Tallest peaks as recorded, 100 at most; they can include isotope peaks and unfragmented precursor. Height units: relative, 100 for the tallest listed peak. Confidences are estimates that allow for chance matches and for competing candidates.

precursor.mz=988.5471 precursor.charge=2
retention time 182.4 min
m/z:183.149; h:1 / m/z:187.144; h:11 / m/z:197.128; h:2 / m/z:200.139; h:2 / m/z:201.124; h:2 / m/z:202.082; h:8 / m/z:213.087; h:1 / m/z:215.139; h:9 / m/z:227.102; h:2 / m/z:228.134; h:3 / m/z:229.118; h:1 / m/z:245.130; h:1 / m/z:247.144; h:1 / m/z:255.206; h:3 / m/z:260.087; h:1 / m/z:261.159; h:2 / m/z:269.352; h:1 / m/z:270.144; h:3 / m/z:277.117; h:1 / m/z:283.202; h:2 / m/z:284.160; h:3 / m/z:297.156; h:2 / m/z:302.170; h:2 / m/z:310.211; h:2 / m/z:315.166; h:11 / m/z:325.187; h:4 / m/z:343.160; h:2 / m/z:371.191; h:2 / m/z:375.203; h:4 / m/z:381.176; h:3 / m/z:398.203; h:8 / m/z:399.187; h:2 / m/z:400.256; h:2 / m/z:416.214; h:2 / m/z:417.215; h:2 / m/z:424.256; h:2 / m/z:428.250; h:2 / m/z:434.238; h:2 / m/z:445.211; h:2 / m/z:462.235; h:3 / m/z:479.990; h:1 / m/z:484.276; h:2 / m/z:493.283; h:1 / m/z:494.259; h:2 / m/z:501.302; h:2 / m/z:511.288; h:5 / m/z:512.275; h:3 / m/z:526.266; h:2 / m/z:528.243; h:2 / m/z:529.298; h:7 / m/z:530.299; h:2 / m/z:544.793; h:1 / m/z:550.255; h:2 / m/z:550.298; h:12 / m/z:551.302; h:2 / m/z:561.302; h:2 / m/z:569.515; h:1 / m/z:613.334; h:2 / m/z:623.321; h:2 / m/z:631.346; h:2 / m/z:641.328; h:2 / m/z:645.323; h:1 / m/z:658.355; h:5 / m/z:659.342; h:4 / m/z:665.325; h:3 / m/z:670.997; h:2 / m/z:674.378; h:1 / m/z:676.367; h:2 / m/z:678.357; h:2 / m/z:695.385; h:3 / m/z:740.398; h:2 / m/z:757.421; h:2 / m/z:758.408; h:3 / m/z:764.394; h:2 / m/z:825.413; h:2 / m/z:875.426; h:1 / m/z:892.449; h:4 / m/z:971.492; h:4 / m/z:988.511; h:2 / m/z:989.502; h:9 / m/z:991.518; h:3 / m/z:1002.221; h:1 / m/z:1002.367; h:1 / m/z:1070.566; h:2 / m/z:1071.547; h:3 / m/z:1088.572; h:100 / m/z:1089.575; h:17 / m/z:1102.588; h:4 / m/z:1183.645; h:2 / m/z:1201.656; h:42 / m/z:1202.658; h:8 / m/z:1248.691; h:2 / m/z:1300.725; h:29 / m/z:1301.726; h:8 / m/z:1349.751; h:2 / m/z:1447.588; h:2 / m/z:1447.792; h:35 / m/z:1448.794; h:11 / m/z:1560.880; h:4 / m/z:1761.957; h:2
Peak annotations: 550.298 is y4+, 665.325 is y5+, 764.394 is y6+, 892.449 is y7+, 991.518 is y8+, 1088.572 is y9+, 544.793 is y9++, 1201.656 is y10+, 1300.725 is y11+, 1447.792 is y12+, 1560.880 is y13+, 1761.957 is y15+, 215.139 is b2+, 302.170 is b3+, 416.214 is b4+, 529.298 is b5+, 676.367 is b6+, 229.118 is y2-H2O+, 875.426 is y7-NH3+, 1070.566 is y9-H2O+, 1071.547 is y9-NH3+, 1183.645 is y10-H2O+, 197.128 is b2-H2O+, 284.160 is b3-H2O+, 398.203 is b4-H2O+, 399.187 is b4-NH3+, 511.288 is b5-H2O+, 512.275 is b5-NH3+, 658.355 is b6-H2O+, 659.342 is b6-NH3+, 757.421 is b7-H2O+, 758.408 is b7-NH3+, 187.144 is a2+, 501.302 is a5+, 200.139 is NL-CO internal, 201.124 is LS internal, 202.082 is SN internal, 228.134 is NL internal, 247.144 is FV internal, 261.159 is LF internal, 277.117 is FE internal, 297.156 is LSN-H2O internal, 310.211 is VIP internal, 315.166 is LSN internal, 325.187 is PVQ internal, 343.160 is QVD internal, 375.203 is NLF internal, 424.256 is PVQV internal, 428.250 is LSNL internal, 462.235 is SNLF internal, 695.385 is PVQVDR internal, 530.299 is b5+ isotope, 551.302 is y4+ isotope, 1089.575 is y9+ isotope, 1202.658 is y10+ isotope, 1301.726 is y11+ isotope, 1448.794 is y12+ isotope
Proposed peptide: TLSNLFVIPVQVDRFEV
Conf.: 0.99
Lower-ranked matches: none in contention
Modified residues: none; Chemical formula: C92H146N22O26; Calculated monoisotopic mass: 1975.0779 Da; Mass error: +0.9 ppm; Bonds covered: 12 of 16; Source protein: Helicase HerA central domain-containing protein (CT1915, Q8KB74); Order not fixed by the main ion series: T1-L2, R14-V17

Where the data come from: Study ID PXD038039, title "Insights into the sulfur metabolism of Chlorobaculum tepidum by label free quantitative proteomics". Sampled organism(s): Chlorobaculum tepidum TLS. Recorded for this sample: material: whole cell lysate; time: 20 hours post incubation. The digesting enzyme was trypsin. The spectra were recorded with HCD fragmentation.